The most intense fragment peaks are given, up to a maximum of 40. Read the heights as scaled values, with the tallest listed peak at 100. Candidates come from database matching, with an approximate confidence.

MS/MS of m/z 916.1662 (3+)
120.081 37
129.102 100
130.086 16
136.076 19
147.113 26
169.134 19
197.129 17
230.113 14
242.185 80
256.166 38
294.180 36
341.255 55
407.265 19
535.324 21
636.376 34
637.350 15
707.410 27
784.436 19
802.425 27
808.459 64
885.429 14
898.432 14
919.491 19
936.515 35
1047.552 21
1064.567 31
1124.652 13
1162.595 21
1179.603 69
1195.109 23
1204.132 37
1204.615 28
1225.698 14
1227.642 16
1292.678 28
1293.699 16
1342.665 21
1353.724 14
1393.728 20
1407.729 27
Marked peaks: y1 +K at 147.11, y2 +F at 294.18, y3 +L at 407.27, y4 +Q at 535.32, y5 +T at 636.38, y6 +A at 707.41, y7 +T at 808.46, y8 +Q at 936.52, y9 +Q at 1064.57, y10 +D at 1179.60, y11 +L at 1292.68, y12 +T at 1393.73, b2 +LK at 242.19, b3 +V at 341.26, b10 at 1124.65, b11 +T at 1225.70, b14^2+ +QTL at 784.44, y1-H2O at 129.10, y1-NH3 at 130.09, y8-NH3 at 919.49, y9-NH3 at 1047.55, y10-NH3 at 1162.60, y21-NH3^2+ at 1195.11, internal VP-CO at 169.13, internal VP at 197.13, internal TQ at 230.11, imm F at 120.08
Peptide: LKVPPSINQFTQTLDQQTATQLFK
Probability: 99%
Modified residues: none; Molecular formula: C124H200N32O38; Calculated monoisotopic mass: 2745.4701 Da; Share of listed intensity explained: 75%; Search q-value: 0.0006; Observed mass: 2745.477 Da; Residues whose order the peaks leave open: L1-K2, P4-F10

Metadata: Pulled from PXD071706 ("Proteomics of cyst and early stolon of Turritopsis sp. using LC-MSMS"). Conditions of this sample: organism: Turritopsis sp; material: early stolon; treatment: mechanical injury. Protein digestion was performed with trypsin. The mass spectrometer used was LTQ Orbitrap, with HCD as the fragmentation method.